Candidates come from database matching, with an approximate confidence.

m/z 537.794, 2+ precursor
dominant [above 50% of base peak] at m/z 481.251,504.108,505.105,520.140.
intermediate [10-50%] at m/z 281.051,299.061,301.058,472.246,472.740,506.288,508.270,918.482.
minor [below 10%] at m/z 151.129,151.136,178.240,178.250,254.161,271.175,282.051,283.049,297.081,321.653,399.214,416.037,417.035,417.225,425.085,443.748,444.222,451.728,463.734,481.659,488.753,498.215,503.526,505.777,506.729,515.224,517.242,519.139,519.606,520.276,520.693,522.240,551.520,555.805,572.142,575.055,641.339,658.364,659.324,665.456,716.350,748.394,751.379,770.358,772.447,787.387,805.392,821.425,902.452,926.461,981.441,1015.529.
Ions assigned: {"254.161": "b2", "271.175": "y2-17", "321.653": "b5-17(2+)", "399.214": "b3-18", "417.225": "b3", "463.734": "b8-17(2+)", "472.246": "b8(2+)", "641.339": "y6-17", "658.364": "y6", "659.324": "b5", "716.350": "b6", "770.358": "b7-17", "787.387": "b7", "821.425": "y7", "918.482": "y8", "926.461": "b8-17"}
Sequence: RPYNQGARL
Posterior probability: 90%
Modifications: none
Calculated monoisotopic mass: 1073.5730 Da
Bonds covered: 7 of 8
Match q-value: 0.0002
Protein match: Methylthioribose-1-phosphate isomerase (MRI1, Q9BV20)
Residues: 203-211
Precursor neutral mass: 1073.573 Da

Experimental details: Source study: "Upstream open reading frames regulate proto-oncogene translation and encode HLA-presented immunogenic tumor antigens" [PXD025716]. The specimen is from Homo sapiens. Conditions of this sample: material: CD34-enriched hematopoietic progenitor cells from mobilized blood; clinical group: benign (no hematological malignancy); extract: HLA class I peptides (W6/32 immunoaffinity); method: nano-LC-MS/MS, Orbitrap Fusion Lumos, CID, positive. Take into account that no protease digestion was applied to these peptides. Dissociation method: CID.